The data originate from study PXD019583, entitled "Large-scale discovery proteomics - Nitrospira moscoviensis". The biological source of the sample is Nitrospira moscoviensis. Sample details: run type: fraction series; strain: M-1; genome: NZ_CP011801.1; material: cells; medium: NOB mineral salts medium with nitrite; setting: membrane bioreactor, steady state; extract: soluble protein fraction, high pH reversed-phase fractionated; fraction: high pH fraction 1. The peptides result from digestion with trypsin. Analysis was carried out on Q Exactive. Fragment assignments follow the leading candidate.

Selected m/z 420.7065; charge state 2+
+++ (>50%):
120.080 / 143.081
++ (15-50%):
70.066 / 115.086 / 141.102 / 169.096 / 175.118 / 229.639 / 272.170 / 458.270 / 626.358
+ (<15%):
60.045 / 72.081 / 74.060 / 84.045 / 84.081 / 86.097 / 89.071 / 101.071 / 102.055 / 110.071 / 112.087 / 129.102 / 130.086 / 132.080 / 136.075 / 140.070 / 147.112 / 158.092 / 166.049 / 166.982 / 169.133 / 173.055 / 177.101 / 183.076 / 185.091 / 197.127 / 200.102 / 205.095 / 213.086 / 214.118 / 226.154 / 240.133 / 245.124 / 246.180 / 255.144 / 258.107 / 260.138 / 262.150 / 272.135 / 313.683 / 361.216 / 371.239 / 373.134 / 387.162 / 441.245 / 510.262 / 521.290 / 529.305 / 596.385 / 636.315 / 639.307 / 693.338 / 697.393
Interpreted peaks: imm S = 60.045, imm V = 72.081, imm T = 74.060, imm K-NH3 = 84.081, imm F = 120.080, y1-H2O = 129.102, y1-NH3 = 130.086, y1 = 147.112, a2 = 177.101, b2 = 205.095, y2 = 246.180, y5 = 521.290, y6 = 636.315, y7 = 693.338
ID: FGDSSTVK (prob. 99%)
Mods: none
Elemental formula: C36H57N9O14
Calculated mass: 839.4025 Da
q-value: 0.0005
Taxon: Nitrospira moscoviensis
Observed mass: 839.398 Da
Order taken from the database: S4-T6